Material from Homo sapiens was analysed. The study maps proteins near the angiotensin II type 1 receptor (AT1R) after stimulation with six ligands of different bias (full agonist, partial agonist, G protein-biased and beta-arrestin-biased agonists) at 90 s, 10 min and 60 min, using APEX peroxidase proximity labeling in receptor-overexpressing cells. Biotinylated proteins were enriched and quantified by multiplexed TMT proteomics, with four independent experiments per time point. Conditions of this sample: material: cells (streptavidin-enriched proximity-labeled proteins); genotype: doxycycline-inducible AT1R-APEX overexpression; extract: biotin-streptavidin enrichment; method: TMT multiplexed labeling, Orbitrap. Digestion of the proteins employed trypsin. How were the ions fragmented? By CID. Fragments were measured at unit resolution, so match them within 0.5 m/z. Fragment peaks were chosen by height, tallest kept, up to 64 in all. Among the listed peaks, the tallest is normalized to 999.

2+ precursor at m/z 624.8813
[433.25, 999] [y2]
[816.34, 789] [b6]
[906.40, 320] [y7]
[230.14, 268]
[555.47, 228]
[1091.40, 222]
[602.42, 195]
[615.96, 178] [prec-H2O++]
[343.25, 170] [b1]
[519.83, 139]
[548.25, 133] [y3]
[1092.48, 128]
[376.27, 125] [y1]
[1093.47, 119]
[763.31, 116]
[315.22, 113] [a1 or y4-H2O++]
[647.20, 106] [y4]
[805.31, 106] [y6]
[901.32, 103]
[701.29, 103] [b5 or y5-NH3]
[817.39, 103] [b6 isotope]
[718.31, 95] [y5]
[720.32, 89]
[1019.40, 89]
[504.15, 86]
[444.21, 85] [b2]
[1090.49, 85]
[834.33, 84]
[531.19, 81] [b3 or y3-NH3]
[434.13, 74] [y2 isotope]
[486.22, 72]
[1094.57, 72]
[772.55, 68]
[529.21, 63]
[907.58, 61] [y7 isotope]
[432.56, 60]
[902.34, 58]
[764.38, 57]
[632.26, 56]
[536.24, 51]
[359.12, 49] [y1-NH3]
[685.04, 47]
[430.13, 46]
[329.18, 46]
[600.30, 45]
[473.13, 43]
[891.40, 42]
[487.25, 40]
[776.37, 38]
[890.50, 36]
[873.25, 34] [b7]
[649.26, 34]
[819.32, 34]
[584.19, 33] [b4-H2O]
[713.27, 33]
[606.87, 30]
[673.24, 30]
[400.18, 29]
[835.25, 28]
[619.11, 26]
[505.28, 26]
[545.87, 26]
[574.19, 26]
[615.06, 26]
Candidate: [TMT6plex]-ITSAVDGK[TMT6plex]
Confidence in the match: 0.99
Molecular formula: C49[13C]8H99N11[15N]2O17
Monoisotopic mass: 1247.7491 Da
Precursor mass error: -0.8 ppm
Explained intensity: 54%
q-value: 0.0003
Taxon: Homo sapiens
Neutral mass: 1247.748 Da
Stretches of unproven order: none